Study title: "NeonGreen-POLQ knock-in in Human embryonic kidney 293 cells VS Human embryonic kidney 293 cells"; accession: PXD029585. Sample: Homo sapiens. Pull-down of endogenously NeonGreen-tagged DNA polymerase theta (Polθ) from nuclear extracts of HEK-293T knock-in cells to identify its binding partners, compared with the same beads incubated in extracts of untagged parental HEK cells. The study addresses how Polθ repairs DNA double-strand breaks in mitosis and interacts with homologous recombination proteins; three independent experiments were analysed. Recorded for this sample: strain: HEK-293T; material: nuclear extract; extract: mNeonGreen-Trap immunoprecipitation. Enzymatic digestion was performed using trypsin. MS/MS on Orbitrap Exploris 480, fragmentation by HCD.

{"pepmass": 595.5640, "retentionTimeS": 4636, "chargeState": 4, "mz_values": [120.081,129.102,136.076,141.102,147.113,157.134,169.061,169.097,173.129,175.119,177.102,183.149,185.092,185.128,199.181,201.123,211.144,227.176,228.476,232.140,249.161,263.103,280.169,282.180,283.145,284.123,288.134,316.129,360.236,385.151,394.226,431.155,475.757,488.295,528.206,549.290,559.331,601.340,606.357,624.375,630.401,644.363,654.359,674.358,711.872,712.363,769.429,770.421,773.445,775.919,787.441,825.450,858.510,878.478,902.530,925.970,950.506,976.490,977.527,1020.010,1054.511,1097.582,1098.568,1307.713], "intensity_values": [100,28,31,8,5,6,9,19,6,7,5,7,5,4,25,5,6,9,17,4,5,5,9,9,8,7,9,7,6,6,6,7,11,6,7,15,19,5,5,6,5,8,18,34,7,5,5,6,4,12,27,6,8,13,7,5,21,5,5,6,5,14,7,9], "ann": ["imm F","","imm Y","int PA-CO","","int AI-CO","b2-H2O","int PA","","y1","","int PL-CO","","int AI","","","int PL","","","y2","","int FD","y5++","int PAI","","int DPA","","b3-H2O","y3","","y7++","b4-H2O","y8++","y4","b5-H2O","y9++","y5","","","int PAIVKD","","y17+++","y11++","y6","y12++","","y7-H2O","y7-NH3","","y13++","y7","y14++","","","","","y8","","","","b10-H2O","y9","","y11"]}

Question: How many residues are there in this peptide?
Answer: 21 residues.

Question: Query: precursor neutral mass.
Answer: The value is 2378.227 Da, the product of (m/z − 1.00728) and 4.

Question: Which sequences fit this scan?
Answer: EGFDPAIVKDPLFYLDAQKGR
Estimated probability: 99%
Next best: none in contention

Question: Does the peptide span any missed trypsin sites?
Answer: Total missed: 2 (after K9 and K19).

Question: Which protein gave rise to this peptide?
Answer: Long-chain fatty acid transport protein 4 (SLC27A4, Q6P1M0), residues 604 to 624.

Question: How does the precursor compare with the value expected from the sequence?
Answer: The calculated value is m/z 595.5640, and the resulting error is -0.1 ppm.